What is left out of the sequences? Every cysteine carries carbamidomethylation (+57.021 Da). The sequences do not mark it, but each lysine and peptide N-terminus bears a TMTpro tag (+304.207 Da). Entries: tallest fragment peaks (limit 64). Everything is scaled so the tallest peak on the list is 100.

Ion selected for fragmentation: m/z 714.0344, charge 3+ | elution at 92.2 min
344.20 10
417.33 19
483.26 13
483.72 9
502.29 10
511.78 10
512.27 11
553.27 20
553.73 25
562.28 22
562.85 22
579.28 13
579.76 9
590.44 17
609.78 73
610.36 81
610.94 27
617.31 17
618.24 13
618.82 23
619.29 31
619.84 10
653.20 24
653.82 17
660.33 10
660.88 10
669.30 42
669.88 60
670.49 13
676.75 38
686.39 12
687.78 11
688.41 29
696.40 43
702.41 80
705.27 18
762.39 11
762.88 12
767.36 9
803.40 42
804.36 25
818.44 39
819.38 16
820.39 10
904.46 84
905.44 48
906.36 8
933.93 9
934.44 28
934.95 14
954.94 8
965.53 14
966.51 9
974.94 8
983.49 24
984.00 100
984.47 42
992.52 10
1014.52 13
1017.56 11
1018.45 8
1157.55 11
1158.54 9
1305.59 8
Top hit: AVDPMFGTLTDADDLVR
Confidence: 99%
Other contenders: none close
Mods: only the fixed ones | Formula: C87[13C]7H151N21[15N]2O31S | Calculated monoisotopic mass: 2139.0843 Da | Precursor mass error: -1.3 ppm | Explained intensity: 40% | Measured neutral mass: 2139.081 Da
Identified fragments: y8 904.46, b9-H2O++ 609.78, y8 isotope 905.44, b10++ 669.30, y7 803.40, b5 818.44, b9++ 619.29, y6 688.41, b15++ 934.44, y7 isotope 804.36, b16++ 983.49, b8++ or a3 562.28, y5 617.31, b3 590.44, b5 isotope 819.38, b6 965.53, b12++ 762.88, y9 1017.56, y4 502.29, b6 isotope 966.51, y9 isotope 1018.45

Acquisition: The sample material stems from Streptomyces formicae. Experimental condition: material: whole-cell biomass; medium: SFM agar; time: 5 days growth. Protease used: trypsin. Instrument: Orbitrap Eclipse (fragmentation by CID). Fragment m/z values are accurate only to about 0.5.